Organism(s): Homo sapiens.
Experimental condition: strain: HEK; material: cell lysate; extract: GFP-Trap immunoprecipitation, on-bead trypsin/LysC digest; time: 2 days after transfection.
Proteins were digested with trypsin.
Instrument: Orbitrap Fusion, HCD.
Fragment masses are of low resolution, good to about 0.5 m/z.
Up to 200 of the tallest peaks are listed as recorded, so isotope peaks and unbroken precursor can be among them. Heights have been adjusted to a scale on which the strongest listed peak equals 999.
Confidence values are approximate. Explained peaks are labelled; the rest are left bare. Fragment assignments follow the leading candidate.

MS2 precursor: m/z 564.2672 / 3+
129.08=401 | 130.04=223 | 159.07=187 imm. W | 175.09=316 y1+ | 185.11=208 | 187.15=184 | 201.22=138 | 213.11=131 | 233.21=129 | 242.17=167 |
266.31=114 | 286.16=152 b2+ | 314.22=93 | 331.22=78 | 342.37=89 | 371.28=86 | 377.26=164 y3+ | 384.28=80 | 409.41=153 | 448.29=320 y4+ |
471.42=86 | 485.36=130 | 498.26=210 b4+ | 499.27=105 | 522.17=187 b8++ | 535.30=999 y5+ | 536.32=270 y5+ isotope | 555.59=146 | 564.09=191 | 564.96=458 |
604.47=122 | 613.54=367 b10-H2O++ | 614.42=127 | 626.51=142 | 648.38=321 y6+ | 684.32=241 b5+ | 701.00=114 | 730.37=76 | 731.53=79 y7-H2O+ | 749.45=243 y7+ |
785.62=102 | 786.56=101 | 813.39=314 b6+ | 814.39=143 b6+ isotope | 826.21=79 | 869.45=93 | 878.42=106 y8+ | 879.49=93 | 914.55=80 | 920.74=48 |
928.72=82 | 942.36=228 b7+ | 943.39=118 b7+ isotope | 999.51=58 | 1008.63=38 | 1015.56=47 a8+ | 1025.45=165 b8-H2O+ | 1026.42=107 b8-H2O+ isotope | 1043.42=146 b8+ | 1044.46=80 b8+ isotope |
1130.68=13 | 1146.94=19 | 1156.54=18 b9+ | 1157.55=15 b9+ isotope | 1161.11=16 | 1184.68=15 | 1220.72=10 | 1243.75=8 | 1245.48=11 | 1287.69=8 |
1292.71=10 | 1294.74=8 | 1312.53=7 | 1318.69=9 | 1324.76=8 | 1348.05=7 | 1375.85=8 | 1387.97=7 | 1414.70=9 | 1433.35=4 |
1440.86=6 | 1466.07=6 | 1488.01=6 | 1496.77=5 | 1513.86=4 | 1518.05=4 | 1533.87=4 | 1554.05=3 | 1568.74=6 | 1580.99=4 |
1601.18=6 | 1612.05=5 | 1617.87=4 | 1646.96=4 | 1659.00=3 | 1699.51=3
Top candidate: ERPDWEETLSAMAR
Certainty: confident
Modified residues: none
Formula: C71H111N21O25S
Explained intensity: 53%
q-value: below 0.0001
From protein: Rho GTPase-activating protein 32 (ARHGAP32, A7KAX9)
Position in protein: 64-77
Taxon: Homo sapiens